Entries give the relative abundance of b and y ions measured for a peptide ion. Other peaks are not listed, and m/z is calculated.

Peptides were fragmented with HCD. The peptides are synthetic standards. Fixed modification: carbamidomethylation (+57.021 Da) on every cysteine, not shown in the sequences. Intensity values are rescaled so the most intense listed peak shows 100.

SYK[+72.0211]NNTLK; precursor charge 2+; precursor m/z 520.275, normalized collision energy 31
952.51;5%(y7)  893.44;1%(b7)  789.45;100%(y6)
679.30;1%(b5)  589.33;42%(y5)  476.76;18%(y7(2+))
475.29;17%(y4)  451.22;12%(b3)  395.23;20%(y6(2+))
390.68;1%(b6(2+))  361.24;13%(y3)  340.16;1%(b5(2+))
260.20;32%(y2)  251.10;16%(b2)  147.11;30%(y1)

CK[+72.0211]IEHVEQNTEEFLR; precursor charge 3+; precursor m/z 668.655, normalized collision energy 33
1264.62;23%(y10)  1165.55;76%(y9)  1036.51;40%(y8)
922.46;11%(y14(2+))  908.45;65%(y7)  822.40;21%(y13(2+))
794.40;63%(y6)  701.34;22%(y11(2+))  693.36;64%(y5)
564.31;66%(y4)  435.27;39%(y3)  288.20;20%(y2)
175.12;100%(y1)

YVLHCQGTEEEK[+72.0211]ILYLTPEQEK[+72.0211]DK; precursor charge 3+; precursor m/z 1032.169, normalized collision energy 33
1435.73;15%(y11)  1322.65;20%(y10)  1159.58;28%(y9)
1046.50;54%(y8)  945.45;100%(y7)  858.39;5%(b7)
848.40;10%(y6)  719.36;15%(y5)  591.30;10%(y4)
513.28;5%(b4)  473.23;6%(y7(2+))  462.26;14%(y3)
262.14;8%(y2)  147.11;7%(y1)

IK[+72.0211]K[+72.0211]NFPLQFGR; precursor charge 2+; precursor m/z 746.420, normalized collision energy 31
1378.75;1%(y10)  1260.70;5%(b9)  1178.63;67%(y9)
978.52;75%(y8)  864.47;21%(y7)  775.43;5%(b5)
717.40;75%(y6)  689.88;4%(y10(2+))  628.37;10%(b4)
620.35;6%(y5)  589.82;2%(y9(2+))  514.32;22%(b3)
507.27;20%(y4)  379.21;22%(y3)  359.21;7%(y6(2+))
314.21;100%(b2)  232.14;22%(y2)  175.12;81%(y1)

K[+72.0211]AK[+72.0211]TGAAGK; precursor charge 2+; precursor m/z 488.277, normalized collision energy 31
775.43;11%(y8)  772.42;1%(b7)  704.39;12%(y7)
701.38;1%(b6)  630.35;100%(b5)  504.28;10%(y6)
403.23;8%(y5)  346.21;14%(y4)  315.68;56%(b5(2+))
287.17;1%(b4(2+))  275.17;31%(y3)  272.16;10%(b2)
204.13;38%(y2)  202.12;3%(y5(2+))  147.11;21%(y1)

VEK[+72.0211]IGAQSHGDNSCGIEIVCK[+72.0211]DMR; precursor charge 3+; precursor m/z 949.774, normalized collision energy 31
1768.77;1%(y14)  1653.74;7%(y13)  1395.65;2%(b13)
1308.62;4%(b12)  1292.63;3%(y10)  1194.57;1%(b11)
1122.53;1%(y8)  1025.44;2%(y17(2+))  1022.53;1%(b9)
993.49;4%(y7)  984.46;1%(b18(2+))  884.89;2%(y14(2+))
827.37;1%(y13(2+))  798.44;4%(b7)  781.33;1%(y5)
778.34;1%(b14(2+))  670.38;3%(b6)  654.81;2%(b12(2+))
646.82;3%(y10(2+))  621.30;16%(y4)  599.34;5%(b5)
597.79;1%(b11(2+))  542.32;7%(b4)  429.23;100%(b3)
421.19;6%(y3)  306.16;43%(y2)  229.12;22%(b2)
175.12;33%(y1)